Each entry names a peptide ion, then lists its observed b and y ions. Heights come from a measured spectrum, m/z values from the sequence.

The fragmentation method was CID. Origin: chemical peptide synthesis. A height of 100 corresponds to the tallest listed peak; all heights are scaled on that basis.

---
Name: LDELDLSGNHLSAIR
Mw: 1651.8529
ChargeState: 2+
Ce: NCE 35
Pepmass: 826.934
peaks:
  288.2030: 3  # y(2)
  358.1609: 14  # b(3)
  359.2401: 7  # y(3)
  405.7327: 1  # y(7)(2+)
  434.2434: 1  # y(8)(2+)
  446.2722: 41  # y(4)
  471.2449: 8  # b(4)
  477.7594: 4  # y(9)(2+)
  534.3015: 11  # y(10)(2+)
  559.3562: 23  # y(5)
  586.2719: 24  # b(5)
  591.8149: 17  # y(11)(2+)
  604.3013: 6  # b(11)(2+)
  648.3569: 19  # y(12)(2+)
  683.3359: 5  # b(13)(2+)
  696.4152: 24  # y(6)
  699.3560: 11  # b(6)
  712.8782: 43  # y(13)(2+)
  770.3917: 23  # y(14)(2+)
  786.3880: 11  # b(7)
  810.4581: 22  # y(7)
  867.4796: 70  # y(8)
  954.5115: 100  # y(9)
  957.4524: 3  # b(9)
  1067.5956: 59  # y(10)
  1094.5112: 15  # b(10)
  1182.6226: 26  # y(11)
  1207.5953: 26  # b(11)
  1294.6273: 8  # b(12)
  1295.7067: 8  # y(12)
  1365.6644: 4  # b(13)
  1424.7493: 1  # y(13)
  1478.7485: 21  # b(14)

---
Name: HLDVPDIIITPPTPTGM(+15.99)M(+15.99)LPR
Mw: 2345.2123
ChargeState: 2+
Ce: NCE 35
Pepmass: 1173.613
peaks:
  366.1772: 1  # b(3)
  465.2456: 10  # b(4)
  532.2912: 1  # y(4)
  562.2984: 1  # b(5)
  566.7781: 1  # y(10)(2+)
  607.8426: 1  # b(11)(2+)
  615.3045: 1  # y(11)(2+)
  677.3253: 6  # b(6)
  679.3266: 1  # y(5)
  722.3704: 1  # y(13)(2+)
  736.3480: 2  # y(6)
  755.4192: 1  # b(14)(2+)
  790.4094: 10  # b(7)
  834.4538: 1  # b(16)(2+)
  903.4935: 15  # b(8)
  907.9715: 1  # b(17)(2+)
  934.4485: 7  # y(8)
  941.4943: 1  # y(17)(2+)
  981.4892: 1  # b(18)(2+)
  1016.5775: 27  # b(9)
  1035.4962: 1  # y(9)
  1048.5420: 1  # y(19)(2+)
  1117.6252: 73  # b(10)
  1132.5490: 12  # y(10)
  1229.6017: 100  # y(11)
  1311.7307: 1  # b(12)
  1330.6494: 31  # y(12)
  1412.7784: 5  # b(13)
  1443.7334: 20  # y(13)
  1509.8312: 1  # b(14)
  1556.8175: 9  # y(14)
  1610.8788: 1  # b(15)
  1667.9003: 1  # b(16)
  1669.9016: 8  # y(15)
  1881.9813: 33  # y(17)
  1961.9711: 1  # b(18)
  1981.0497: 3  # y(18)

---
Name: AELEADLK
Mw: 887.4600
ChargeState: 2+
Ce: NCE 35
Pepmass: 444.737
peaks:
  147.1128: 1  # y(1)
  201.0870: 39  # b(2)
  260.1969: 14  # y(2)
  314.1711: 9  # b(3)
  344.6974: 7  # y(6)(2+)
  375.2238: 3  # y(3)
  409.2187: 2  # y(7)(2+)
  514.2507: 1  # b(5)
  575.3035: 25  # y(5)
  629.2777: 9  # b(6)
  688.3876: 100  # y(6)
  742.3618: 2  # b(7)
  817.4302: 1  # y(7)

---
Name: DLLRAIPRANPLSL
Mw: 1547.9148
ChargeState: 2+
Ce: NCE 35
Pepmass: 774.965
peaks:
  219.1339: 1  # y(2)
  229.1183: 1  # b(2)
  332.2180: 1  # y(3)
  342.2024: 1  # b(3)
  385.7296: 1  # y(7)(2+)
  390.2423: 1  # b(7)(2+)
  429.2708: 2  # y(4)
  434.2560: 1  # y(8)(2+)
  468.2929: 2  # b(8)(2+)
  498.3035: 3  # b(4)
  503.8115: 3  # b(9)(2+)
  526.3166: 1  # y(10)(2+)
  543.3137: 2  # y(5)
  560.8329: 5  # b(10)(2+)
  569.3406: 2  # b(5)
  604.3671: 2  # y(11)(2+)
  609.3593: 1  # b(11)(2+)
  614.3508: 1  # y(6)
  660.9092: 12  # y(12)(2+)
  665.9013: 4  # b(12)(2+)
  682.4246: 10  # b(6)
  709.4174: 5  # b(13)(2+)
  717.4512: 100  # y(13)(2+)
  770.4519: 1  # y(7)
  779.4774: 1  # b(7)
  867.5047: 13  # y(8)
  935.5785: 1  # b(8)
  980.5887: 5  # y(9)
  1006.6156: 1  # b(9)
  1051.6259: 12  # y(10)
  1120.6586: 1  # b(10)
  1207.7269: 1  # y(11)
  1217.7113: 1  # b(11)
  1320.8110: 1  # y(12)
  1330.7954: 1  # b(12)
  1417.8274: 1  # b(13)
  1433.8951: 1  # y(13)